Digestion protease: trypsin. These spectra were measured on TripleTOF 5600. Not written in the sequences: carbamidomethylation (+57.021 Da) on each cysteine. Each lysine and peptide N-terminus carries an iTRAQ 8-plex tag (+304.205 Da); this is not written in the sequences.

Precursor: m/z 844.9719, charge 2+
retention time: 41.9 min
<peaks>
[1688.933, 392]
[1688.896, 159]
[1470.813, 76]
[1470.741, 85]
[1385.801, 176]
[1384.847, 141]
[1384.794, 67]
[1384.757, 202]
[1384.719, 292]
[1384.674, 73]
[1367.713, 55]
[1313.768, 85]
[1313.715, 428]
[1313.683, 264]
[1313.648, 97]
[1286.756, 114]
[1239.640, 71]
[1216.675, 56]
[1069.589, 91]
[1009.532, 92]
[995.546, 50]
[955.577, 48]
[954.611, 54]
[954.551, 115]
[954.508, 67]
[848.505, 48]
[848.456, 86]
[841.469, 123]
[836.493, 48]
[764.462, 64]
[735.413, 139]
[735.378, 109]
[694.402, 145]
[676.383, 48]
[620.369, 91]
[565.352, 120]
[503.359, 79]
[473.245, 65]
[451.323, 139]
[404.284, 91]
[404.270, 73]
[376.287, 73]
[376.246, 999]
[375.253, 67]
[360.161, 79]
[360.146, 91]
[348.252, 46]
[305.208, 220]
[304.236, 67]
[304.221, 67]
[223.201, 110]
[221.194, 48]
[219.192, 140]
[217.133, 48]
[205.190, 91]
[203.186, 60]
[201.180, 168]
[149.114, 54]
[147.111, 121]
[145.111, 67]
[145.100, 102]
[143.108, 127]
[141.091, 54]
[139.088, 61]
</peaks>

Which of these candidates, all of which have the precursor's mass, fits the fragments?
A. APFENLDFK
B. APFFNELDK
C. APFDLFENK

C. Ion types: b and y; matched: 6 for A, 6 for B and 11 for C.

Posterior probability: 0.99
Annotated peaks:
348.252,a1
376.246,b1
451.323,y1
565.352,y2
620.369,b3
676.383,y3-H2O
694.402,y3
841.469,y4
954.551,y5
995.546,b6
1069.589,y6
1216.675,y7
1313.715,y8
1688.933,precursor